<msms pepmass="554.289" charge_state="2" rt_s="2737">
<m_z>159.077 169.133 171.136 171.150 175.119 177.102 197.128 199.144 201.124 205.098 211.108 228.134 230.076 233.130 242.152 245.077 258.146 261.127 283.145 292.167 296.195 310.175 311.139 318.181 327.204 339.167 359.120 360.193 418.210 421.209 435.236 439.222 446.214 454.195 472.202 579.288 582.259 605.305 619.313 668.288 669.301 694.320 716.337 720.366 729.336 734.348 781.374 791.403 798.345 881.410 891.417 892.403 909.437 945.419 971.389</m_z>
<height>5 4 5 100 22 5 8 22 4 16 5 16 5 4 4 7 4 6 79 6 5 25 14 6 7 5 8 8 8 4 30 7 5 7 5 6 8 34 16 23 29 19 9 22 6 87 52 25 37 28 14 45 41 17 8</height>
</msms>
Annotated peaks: 310.175 y2 +YK, 439.222 y3 +E, 668.288 y5 +ND, 781.374 y6 +L, 909.437 y7 +Q, 199.144 b2 +VV, 327.204 b3 +Q, 292.167 y2-H2O, 421.209 y3-H2O, 891.417 y7-H2O, 892.403 y7-NH3, 446.214 y7-H2O++, 171.150 a2, 359.120 int NDE, 472.202 int LNDE
Proposed peptide: VVQLNDEYK
Posterior probability: 99%
Modifications: none; Calculated mass: 1106.5608 Da; Share of listed intensity explained: 37%; Bond coverage: 5 of 8; Neutral mass: 1106.563 Da; Order taken from the database: N5-D6, Y8-K9
Apparently also in the isolation window: YFESM[Oxidation]PYR/2 at m/z 554.74, with 175.119 y1, 311.139 b2, 435.236 y3, 669.301 y5, 798.345 y6, 945.419 y7

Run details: Sample details: organism: Thalassiosira pseudonana; strain: CCMP1335; material: whole cells; treatment: cobalt added (no zinc); time: log phase; medium: EDTA-buffered trace metal seawater medium. The proteins underwent trypsin digestion. Instrument of acquisition: Q Exactive.